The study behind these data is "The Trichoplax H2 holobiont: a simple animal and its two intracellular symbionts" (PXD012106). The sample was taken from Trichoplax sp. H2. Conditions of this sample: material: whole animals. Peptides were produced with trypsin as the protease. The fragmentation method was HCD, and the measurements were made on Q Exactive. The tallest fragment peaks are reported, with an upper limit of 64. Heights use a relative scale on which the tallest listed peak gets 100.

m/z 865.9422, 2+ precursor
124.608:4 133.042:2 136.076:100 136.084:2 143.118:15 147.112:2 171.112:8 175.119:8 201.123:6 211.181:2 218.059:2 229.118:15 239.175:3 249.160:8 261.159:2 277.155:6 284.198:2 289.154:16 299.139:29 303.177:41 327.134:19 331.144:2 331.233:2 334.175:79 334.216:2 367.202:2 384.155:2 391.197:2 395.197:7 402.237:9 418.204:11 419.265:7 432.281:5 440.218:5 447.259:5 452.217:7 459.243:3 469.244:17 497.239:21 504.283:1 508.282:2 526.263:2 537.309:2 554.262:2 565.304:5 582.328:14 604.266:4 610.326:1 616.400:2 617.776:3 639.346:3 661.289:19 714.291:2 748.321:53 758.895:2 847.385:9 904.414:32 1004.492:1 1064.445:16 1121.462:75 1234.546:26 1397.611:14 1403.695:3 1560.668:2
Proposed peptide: VEVSEEEQNAAITALK [probable, 90%]
Modifications: none
Elemental formula: C73H123N19O29
Theoretical neutral mass: 1729.8734 Da
Mass error: -2.1 ppm
Matched intensity: 4%
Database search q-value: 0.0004
From protein: glutathione transferase (TRIADDRAFT_38086, B3S535)
Stretches of unproven order: V1-E2, S4-A10, A11-I12, A14-L15
Marked peaks:
y1: 147.112
a2: 201.123
b2: 229.118
y3: 331.233
y4: 432.281
y6: 616.400
y13: 1403.695
Apparently also in the isolation window: GIYYLGC[Carbamidomethyl]GVSGGEDGAR, 2+, precursor 865.89. Ions: b2 171.112, y1 175.119, y3 303.177, b3 334.175, y4 418.204, b4 497.239, y6 604.266, y7 661.289, y8 748.321, y9 847.385, y10 904.414, y11 1064.445, y12 1121.462, y13 1234.546, y14 1397.611, y15 1560.668